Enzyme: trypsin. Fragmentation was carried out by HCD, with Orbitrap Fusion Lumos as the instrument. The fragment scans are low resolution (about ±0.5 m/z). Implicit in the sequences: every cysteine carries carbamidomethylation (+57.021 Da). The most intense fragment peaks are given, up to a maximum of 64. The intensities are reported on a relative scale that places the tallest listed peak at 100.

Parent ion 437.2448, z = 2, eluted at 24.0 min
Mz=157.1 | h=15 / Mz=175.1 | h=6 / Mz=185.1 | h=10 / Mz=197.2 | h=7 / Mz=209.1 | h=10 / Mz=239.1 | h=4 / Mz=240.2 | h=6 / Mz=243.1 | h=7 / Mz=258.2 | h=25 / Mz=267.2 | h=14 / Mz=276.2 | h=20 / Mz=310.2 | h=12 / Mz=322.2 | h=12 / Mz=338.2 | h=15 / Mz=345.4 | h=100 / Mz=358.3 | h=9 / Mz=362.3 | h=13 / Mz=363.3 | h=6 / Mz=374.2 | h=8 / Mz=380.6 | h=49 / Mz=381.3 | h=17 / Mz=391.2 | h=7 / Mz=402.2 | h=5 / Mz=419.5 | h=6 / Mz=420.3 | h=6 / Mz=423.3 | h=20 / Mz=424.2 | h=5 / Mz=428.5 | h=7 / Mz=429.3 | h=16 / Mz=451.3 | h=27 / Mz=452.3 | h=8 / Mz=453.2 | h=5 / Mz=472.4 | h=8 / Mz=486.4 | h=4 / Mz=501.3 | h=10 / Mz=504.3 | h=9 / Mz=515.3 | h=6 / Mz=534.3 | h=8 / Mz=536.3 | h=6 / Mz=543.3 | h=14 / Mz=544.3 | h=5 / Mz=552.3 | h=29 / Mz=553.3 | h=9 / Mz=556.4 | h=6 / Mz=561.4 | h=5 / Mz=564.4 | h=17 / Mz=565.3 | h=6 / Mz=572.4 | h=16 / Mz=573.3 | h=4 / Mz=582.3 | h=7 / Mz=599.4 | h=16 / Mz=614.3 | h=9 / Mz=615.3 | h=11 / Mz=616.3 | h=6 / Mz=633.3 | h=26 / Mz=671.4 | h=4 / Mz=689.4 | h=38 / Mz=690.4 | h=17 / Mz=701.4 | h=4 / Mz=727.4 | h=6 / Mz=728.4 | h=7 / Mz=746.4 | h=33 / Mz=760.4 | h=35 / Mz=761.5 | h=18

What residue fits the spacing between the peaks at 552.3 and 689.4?
Measured gap 137.1 versus residue mass 137.1: a match to histidine (H).

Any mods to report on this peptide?
None to report.

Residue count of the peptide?
Length: 7 residues.

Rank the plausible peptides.
LAHELYK - very high, 99%

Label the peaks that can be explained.
y2 +YK at 310.2 | y3 +L at 423.3 | y4 +E at 552.3 | y5 +H at 689.4 | y5 2+ at 345.4 | y6 +A at 760.4 | y6 2+ at 380.6 | b2 +LA at 185.1 | b3 +H at 322.2 | b4 +E at 451.3 | b5 +L at 564.4 | b6 +Y at 727.4 | y4-H2O at 534.3 | y5-H2O at 671.4 | a2 at 157.1 | a5 at 536.3 | y3 13C at 424.2 | b4 13C at 452.3 | y4 13C at 553.3 | b5 13C at 565.3 | y5 13C at 690.4 | y6 13C at 761.5

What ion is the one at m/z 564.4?
mz=564.4; ion=b5; description=the first 5 residues (LAHEL), charge 1+

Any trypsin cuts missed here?
Missed sites: 0.